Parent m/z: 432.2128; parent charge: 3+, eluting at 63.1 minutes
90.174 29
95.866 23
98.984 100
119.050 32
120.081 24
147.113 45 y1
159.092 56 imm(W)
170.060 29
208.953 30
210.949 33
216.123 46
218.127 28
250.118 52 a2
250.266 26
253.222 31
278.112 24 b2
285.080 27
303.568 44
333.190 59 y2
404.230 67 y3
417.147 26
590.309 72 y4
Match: NYQDLAWAWK
ID confidence: confident
Competing matches: none in contention
Molecular formula: C62H83N15O16; Calculated monoisotopic mass: 1293.6142 Da; Precursor mass error: +1.8 ppm; Share of listed intensity explained: 42%; From protein: Angiotensin-converting enzyme (ACE, P12820); Protein positions: 779-788; Observed mass: 1293.617 Da

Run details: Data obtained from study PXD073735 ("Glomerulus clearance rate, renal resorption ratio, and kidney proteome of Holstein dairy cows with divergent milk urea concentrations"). The sample analysed here came from Bos taurus. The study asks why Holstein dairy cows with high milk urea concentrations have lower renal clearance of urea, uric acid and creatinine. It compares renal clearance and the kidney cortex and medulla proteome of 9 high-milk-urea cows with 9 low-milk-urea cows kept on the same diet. The sample: strain: German Holstein; material: kidney cortex and medulla; medium: total mixed ration, 15% crude protein. The digesting enzyme was trypsin. Source instrument: Q Exactive HF.